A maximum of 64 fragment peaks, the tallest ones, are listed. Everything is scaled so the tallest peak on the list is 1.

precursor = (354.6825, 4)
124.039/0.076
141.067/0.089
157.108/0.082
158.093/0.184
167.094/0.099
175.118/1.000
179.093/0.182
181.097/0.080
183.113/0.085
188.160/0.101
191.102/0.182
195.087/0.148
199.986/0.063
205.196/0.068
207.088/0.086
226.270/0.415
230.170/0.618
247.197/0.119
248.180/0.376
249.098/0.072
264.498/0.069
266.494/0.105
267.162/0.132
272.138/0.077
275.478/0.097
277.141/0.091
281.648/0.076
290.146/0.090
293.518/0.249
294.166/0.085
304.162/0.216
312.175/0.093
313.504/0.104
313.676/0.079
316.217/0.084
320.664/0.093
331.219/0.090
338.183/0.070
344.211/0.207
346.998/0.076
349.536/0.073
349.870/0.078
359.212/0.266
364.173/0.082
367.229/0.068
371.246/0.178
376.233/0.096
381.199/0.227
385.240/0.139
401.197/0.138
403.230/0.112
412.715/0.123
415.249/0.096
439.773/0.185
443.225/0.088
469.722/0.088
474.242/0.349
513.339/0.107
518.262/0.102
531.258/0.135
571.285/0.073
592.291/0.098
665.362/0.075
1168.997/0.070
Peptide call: (tmt)-EDGHRPNS(-h2o)HR
ID confidence: 0.85
Mods: a TMT 6/10/11-plex tag on the N-terminus and dehydration on S8; Molecular formula: C55[13C]4H91N22[15N]O18; Theoretical neutral mass: 1414.7017 Da; Precursor mass error: -0.6 ppm; Intensity explained: 42%; Bonds covered: 7 of 9; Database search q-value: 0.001; Source protein: RNA polymerase II-associated factor 1 homolog (PAF1, Q8N7H5); Protein's organism: Homo sapiens; Measured neutral mass: 1414.701 Da; Residues whose order the peaks leave open: H4-R5, P6-N7
Labelled peaks: y1 (175.118), y2 (312.175), y3 (381.199), y3++ (191.102), y5 (592.291), y7++ (443.225), b1 (359.212), b2 (474.242), b3 (531.258), b5++ (412.715), b5+++ (275.478), b7++ (518.262), y1-H2O (157.108), y1-NH3 (158.093), y2-H2O (294.166), y3-NH3 (364.173), a1 (331.219), intact tag (230.170)

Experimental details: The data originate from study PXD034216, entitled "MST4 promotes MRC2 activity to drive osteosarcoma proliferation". organism=Homo sapiens. The sample: strain: SaOS-2; material: osteosarcoma cells; tmt mix: MST4 overexpression and empty vector control, three replicates each. Peptides were produced with trypsin as the protease. Spectra were acquired by HCD fragmentation; the instrument was Orbitrap Fusion.